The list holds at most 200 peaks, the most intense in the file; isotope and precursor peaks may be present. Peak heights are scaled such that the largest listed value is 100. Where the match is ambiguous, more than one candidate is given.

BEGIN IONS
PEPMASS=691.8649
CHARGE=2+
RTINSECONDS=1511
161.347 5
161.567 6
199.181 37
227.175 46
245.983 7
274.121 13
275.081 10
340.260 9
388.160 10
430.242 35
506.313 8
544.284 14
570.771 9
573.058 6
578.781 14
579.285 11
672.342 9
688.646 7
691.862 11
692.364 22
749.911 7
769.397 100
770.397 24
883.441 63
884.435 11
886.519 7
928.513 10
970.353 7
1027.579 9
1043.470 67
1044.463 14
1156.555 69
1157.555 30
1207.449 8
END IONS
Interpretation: IILC(+57.02)NPQNPTGR, 0.99
Mods: carbamidomethylation on C4 | Calculated monoisotopic mass: 1381.7136 Da | Protein match: cysteine-S-conjugate beta-lyase (patB, A0A0D8FX10) | Location: 166-177 | Taxon: Ferrimicrobium acidiphilum
Fragment matches:
a2	199.181
b2	227.175
internal-LC(+57.02)	274.121
internal-C(+57.02)N	275.081
b3	340.260
y4	430.242
y5	544.284
y10^2	578.781
y10^2 M+1	579.285
y6	672.342
prec^2	691.862
y7	769.397
y7 M+1	770.397
y8	883.441
y9	1043.470
y10	1156.555
y10 M+1	1157.555

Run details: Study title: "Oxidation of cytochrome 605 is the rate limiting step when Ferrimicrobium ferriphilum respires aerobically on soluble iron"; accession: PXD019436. Sample organism: Ferrimicrobium acidiphilum DSM 19497. Sample conditions: strain: DSM 19497; material: cells. The digest was prepared with trypsin. Spectra from Orbitrap Fusion, fragmentation method HCD.